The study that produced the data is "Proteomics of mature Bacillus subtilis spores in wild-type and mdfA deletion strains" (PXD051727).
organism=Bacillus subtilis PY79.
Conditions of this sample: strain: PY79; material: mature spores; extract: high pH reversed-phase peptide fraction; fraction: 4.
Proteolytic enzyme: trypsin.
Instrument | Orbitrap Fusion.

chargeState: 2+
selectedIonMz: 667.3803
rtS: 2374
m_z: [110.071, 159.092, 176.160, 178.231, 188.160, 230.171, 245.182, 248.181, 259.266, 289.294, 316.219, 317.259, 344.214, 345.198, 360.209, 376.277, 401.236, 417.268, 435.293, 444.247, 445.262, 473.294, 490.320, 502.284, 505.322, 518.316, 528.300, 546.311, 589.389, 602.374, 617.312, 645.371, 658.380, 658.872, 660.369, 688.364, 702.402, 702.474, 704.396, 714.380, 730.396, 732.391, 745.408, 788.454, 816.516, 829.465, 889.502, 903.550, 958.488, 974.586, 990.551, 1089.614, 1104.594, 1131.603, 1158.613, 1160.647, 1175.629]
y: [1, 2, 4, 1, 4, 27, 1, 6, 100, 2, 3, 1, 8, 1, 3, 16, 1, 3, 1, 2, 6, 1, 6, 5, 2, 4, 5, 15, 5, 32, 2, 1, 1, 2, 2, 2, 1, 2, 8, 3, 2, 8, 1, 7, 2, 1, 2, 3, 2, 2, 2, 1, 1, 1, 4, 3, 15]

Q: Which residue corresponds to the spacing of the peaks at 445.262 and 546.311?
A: Peak-to-peak difference 101.049; matches threonine (T), residue mass 101.048.

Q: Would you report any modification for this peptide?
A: Yes, report a TMT 6/10/11-plex tag on the N-terminus and a TMT 6/10/11-plex tag on K7.

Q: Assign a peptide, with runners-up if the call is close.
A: [TMT6plex]-NTTWPEK[TMT6plex] (99%)

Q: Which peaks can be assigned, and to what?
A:
602.374,y3
230.171,intact tag
376.277,y1
546.311,b3
704.396,a4
344.214,b1
732.391,b4
788.454,y4
445.262,b2
528.300,b3-H2O
518.316,a3
417.268,a2
316.219,a1
714.380,b4-H2O
505.322,y2
889.502,y5
990.551,y6
958.488,b6
658.872,precursor-NH3^2+
159.092,imm W
658.380,precursor-H2O^2+

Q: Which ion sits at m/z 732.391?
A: The peak at m/z 732.391 is the ion b4, which here means the first 4 residues (NTTW), charge 1+.

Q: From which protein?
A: Cell shape-determining protein MreC (mreC, Q01466), residues 29 to 35.

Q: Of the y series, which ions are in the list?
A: y1, y2, y3, y4, y5 and y6.